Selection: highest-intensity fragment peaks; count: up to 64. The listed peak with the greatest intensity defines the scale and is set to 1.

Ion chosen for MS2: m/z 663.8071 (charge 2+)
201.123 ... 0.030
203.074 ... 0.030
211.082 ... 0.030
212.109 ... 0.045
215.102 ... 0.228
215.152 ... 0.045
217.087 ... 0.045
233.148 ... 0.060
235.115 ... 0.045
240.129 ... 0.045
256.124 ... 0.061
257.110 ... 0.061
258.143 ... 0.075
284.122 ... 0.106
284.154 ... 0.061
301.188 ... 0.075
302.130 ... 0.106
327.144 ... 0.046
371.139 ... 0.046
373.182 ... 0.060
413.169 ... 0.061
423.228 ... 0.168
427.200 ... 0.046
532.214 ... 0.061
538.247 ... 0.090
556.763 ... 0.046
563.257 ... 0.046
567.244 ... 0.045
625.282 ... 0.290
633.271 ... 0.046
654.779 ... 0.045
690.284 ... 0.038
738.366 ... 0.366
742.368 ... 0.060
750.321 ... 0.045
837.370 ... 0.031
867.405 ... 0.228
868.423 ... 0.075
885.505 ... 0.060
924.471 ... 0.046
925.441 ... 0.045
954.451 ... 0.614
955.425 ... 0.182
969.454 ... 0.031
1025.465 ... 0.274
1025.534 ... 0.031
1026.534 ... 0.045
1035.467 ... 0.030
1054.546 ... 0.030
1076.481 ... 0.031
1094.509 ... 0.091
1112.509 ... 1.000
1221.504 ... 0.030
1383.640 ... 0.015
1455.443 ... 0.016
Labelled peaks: 423.228 y3, 538.247 y4, 625.282 y5, 738.366 y6, 867.405 y7, 954.451 y8, 1025.465 y9, 1112.509 y10, 556.763 y10^2+, 215.102 b2, 302.130 b3, 258.143 y2-18, 1094.509 y10-18, 284.122 b3-18, 201.123 IS internal
Top candidate: DVSASEISDFEK, probability 0.99
Modifications: none; Chemical formula: C56H87N13O24; Calculated mass: 1325.5987 Da; Precursor mass error: +0.7 ppm; Explained intensity: 66%; Backbone bonds with an ion: 8 of 11; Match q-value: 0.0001; Protein match: Protein LEG1 homolog (leg1, Q5QT17); Position in protein: 192-203; Neutral mass: 1325.600 Da

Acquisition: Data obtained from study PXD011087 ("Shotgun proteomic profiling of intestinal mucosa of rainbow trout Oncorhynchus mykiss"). This sample is of Oncorhynchus mykiss origin. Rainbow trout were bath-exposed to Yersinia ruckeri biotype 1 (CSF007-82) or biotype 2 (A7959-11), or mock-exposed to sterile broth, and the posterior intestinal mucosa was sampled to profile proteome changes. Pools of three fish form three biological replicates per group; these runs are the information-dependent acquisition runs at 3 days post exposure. The proteins underwent trypsin digestion. Instrument | TripleTOF 5600.